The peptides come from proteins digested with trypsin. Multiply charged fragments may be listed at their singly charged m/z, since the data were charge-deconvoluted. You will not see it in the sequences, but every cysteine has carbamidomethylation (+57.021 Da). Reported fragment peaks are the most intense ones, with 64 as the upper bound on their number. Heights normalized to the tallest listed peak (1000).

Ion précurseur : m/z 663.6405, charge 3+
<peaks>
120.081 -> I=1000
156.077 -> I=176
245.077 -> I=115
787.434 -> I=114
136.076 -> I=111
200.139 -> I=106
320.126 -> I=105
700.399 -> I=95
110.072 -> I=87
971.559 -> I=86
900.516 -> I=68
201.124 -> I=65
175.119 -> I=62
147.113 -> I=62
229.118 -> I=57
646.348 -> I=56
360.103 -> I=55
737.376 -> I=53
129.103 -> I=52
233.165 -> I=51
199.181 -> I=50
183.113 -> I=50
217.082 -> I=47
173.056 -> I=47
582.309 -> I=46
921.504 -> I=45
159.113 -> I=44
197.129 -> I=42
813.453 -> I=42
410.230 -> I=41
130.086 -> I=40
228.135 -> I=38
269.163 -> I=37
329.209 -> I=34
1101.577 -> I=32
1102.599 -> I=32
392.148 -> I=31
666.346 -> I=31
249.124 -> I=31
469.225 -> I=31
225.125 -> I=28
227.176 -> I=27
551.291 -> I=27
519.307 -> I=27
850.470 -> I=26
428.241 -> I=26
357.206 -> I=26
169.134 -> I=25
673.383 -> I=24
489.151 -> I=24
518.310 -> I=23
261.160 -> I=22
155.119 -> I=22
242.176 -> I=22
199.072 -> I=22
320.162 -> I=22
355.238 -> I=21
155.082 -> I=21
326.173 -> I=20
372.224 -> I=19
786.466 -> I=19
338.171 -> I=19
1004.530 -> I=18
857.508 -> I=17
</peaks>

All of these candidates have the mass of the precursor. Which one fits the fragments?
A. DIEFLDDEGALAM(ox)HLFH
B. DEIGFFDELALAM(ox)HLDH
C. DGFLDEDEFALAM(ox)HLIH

C - DGFLDEDEFALAM(ox)HLIH. Matching b and y ions: 2 for A, 2 for B and 9 for C.

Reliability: 99%
Fragment ions:
mz,ion
156.077,y1
269.163,y2
519.307,y4
666.346,y5
737.376,y6
850.470,y7
921.504,y8
173.056,b2
320.126,b3
673.383,y6-CH4SO
786.466,y7-CH4SO
857.508,y8-CH4SO
199.181,internal-LI-CO
201.124,internal-LD-CO
217.082,internal-DE-CO
227.176,internal-LI
229.118,internal-LD
233.165,internal-FL-CO
245.077,internal-DE
261.160,internal-FL
360.103,internal-DED
392.148,internal-DEF
469.225,internal-LAM(ox)H
489.151,internal-DEDE
110.072,immonium H
120.081,immonium F